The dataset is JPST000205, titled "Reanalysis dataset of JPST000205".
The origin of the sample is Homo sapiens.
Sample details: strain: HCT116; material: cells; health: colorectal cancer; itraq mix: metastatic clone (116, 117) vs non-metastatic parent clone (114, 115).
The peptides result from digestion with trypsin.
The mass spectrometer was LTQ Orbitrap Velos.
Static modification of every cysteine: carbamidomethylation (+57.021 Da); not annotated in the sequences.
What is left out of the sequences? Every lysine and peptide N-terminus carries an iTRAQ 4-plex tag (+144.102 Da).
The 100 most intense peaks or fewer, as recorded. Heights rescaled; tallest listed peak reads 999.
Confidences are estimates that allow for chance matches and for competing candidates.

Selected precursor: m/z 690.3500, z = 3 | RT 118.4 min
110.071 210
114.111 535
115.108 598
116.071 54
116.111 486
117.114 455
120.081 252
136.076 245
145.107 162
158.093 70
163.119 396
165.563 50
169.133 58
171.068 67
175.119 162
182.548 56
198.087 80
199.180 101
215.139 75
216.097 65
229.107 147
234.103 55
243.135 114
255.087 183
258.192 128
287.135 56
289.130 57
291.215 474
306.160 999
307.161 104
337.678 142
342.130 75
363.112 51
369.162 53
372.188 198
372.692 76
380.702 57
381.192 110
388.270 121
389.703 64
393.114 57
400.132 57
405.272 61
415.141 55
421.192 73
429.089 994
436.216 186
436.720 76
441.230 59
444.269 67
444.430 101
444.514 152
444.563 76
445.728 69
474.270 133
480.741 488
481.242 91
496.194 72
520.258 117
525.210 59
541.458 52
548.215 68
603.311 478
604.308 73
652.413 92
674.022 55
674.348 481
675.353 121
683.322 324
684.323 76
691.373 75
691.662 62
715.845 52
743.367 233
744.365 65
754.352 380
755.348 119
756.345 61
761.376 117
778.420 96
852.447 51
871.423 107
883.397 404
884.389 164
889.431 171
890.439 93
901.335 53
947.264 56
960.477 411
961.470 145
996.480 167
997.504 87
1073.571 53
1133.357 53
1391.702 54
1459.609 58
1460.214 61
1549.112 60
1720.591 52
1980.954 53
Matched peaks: {"175.119": "y1", "306.160": "y2", "421.192": "y3", "520.258": "y4", "683.322": "y5", "754.352": "y6", "883.397": "y7", "996.480": "y8", "258.192": "b1", "474.270": "b3", "603.311": "b4", "674.348": "b5", "761.376": "b6", "889.431": "b7", "960.477": "b8", "1073.571": "b9", "158.093": "y1-NH3", "289.130": "y2-NH3", "369.162": "y6-NH3(2+)", "743.367": "b6-H2O", "871.423": "b7-H2O", "198.087": "int SQ-H2O", "215.139": "int IE-CO", "216.097": "int SQ", "243.135": "int IE", "287.135": "int ASQ", "136.076": "immonium Y", "114.111": "reporter ion", "115.108": "reporter ion", "116.111": "reporter ion", "117.114": "reporter ion", "307.161": "y2 M+1", "675.353": "b5 M+1", "684.323": "y5 M+1", "744.365": "b6-H2O M+1", "890.439": "b7 M+1"}
Sequence: LSEEASQALIEAYVDMR
Confidence in the match: near certain, 99%
Modified residues: only the fixed ones
Molecular formula: C86[13C]3H145N22[15N]O31S
Theoretical neutral mass: 2068.0269 Da
Error: +0.6 ppm
Intensity explained: 52%
Bonds covered: 15 of 16
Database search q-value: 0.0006
Source protein: DNA replication licensing factor MCM4 (MCM4, P33991)
Position in protein: 702-718
Protein's organism: Homo sapiens